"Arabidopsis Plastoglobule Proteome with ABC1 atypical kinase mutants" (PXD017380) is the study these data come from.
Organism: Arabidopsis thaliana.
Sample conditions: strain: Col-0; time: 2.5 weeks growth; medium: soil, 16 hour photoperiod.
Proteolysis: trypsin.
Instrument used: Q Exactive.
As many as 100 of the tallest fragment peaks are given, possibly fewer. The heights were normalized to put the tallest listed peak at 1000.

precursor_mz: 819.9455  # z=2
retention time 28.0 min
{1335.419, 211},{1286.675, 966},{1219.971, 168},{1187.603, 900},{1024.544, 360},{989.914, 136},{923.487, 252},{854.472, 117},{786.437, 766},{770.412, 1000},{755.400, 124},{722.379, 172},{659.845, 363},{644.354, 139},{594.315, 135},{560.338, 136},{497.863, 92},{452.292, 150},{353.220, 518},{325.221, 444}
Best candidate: VPGVVYTHPEVASVGK, probability 90%
Modified residues: none; Formula: C75H119N19O22; Theoretical neutral mass: 1637.8777 Da; Intensity explained: 84%; Cleavages seen: 7 of 15; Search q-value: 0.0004; Residues whose order the peaks leave open: P2-V4, P9-E10, V11-K16
Interpreted peaks:
  325.221 a4
  353.220 b4
  452.292 b5
  560.338 y6
  594.315 y11 2+
  659.845 b13-H2O 2+
  770.412 y15 2+
  786.437 y8
  923.487 y9
  1024.544 y10
  1187.603 y11
  1286.675 y12